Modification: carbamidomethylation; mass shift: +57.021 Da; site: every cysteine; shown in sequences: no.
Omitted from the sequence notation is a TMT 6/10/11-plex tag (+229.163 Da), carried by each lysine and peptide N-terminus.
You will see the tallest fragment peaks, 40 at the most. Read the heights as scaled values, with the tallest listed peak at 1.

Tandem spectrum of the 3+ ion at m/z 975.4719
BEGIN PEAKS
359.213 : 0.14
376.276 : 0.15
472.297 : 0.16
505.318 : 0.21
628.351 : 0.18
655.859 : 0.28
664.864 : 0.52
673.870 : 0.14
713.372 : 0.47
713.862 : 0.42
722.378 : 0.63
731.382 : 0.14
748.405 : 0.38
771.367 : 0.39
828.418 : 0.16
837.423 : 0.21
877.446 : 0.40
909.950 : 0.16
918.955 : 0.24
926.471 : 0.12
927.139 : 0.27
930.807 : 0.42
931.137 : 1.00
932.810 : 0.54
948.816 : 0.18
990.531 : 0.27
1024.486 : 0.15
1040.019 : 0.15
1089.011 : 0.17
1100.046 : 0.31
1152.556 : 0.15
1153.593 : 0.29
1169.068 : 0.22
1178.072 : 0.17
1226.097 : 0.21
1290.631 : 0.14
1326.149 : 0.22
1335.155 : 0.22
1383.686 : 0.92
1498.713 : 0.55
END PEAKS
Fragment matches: 376.276 y1 +K; 505.318 y2 +E; 748.405 y4 +NE; 877.446 y5 +E; 990.531 y6 +I; 1153.593 y7 +Y; 1383.686 y9 +TE; 1498.713 y10 +D; 1100.046 y14^2+; 359.213 b1 +E; 472.297 b2 +I; 771.367 b9^2+; 1024.486 b13^2+; 1089.011 b14^2+ +E; 731.382 y4-17; 1178.072 y16-98^2+; 628.351 b4-98; 664.864 b8-98^2+; 722.378 b9-98^2+; 837.423 b11-98^2+; 918.955 b12-98^2+; 1040.019 b14-98^2+
Best match: EISS(ph)NKNDDTEYIENEEK
Confidence: 0.55
Other contenders: EIS(ph)SNKNDDTEYIENEEK (prob. 0.45)
Protein's organism: Plasmodium falciparum | Observed mass: 2923.394 Da

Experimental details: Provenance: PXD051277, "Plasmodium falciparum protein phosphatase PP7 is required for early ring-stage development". The sample is from Plasmodium falciparum 3D7. Conditions of this sample: strain: 3D7 DiCre PP7-HA:loxP; material: schizonts (saponin-lysed parasite pellet); medium: RPMI 1640 with Albumax II in human erythrocytes; extract: SMOAC phosphopeptide enrichment, basic reversed-phase fractionation; tmt channels: vehicle (DMSO) vs rapamycin-induced PP7 disruption, 5 each; fraction: fraction 4. The sample was digested using trypsin. Peptides were fragmented with CID and the spectra were recorded on Orbitrap Eclipse.